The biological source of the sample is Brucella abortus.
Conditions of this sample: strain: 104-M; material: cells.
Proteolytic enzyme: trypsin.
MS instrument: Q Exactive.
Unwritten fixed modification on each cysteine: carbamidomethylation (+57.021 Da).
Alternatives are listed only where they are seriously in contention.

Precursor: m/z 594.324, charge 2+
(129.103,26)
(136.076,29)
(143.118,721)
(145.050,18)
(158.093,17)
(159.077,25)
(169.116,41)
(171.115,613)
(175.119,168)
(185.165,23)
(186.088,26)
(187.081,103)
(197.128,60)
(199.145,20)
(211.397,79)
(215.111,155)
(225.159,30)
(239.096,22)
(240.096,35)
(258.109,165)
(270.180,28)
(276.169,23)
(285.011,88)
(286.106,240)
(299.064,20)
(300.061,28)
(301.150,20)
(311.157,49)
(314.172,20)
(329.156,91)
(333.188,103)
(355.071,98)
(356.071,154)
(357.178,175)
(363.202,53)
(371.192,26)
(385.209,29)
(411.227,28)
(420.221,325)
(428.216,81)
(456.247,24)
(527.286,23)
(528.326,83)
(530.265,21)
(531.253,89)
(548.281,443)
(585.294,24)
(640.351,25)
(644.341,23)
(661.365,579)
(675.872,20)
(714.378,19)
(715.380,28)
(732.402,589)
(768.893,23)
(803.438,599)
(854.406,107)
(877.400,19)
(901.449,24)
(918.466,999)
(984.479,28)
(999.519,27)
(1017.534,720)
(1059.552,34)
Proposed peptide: AVVDAALQGSTR, probability 99%
Chemical formula: C49H86N16O18
Theoretical neutral mass: 1186.6306 Da
From protein: Serine protease (BruAb1_1212, Q57CT4)
Observed mass: 1186.633 Da
Order not fixed by the main ion series: A1-V2
Peak assignments: y9 = 918.466; a2 = 143.118; y10 = 1017.534; b2 = 171.115; y8 = 803.438; y7 = 732.402; y6 = 661.365; y5 = 548.281; y4 = 420.221; VDAA internal = 357.178; y1 = 175.119; DAA internal = 258.109; y5-NH3 = 531.253; y3 = 363.202; b4 = 385.209; b3 = 270.180; y7-NH3 = 715.380; y10-H2O = 999.519; QG internal = 186.088; DAAL internal = 371.192; y9-NH3 = 901.449; b5 = 456.247; y2 = 276.169; y6-NH3 = 644.341; b6 = 527.286; y5-H2O = 530.265; VVD internal = 314.172; VV internal = 199.145; y1-NH3 = 158.093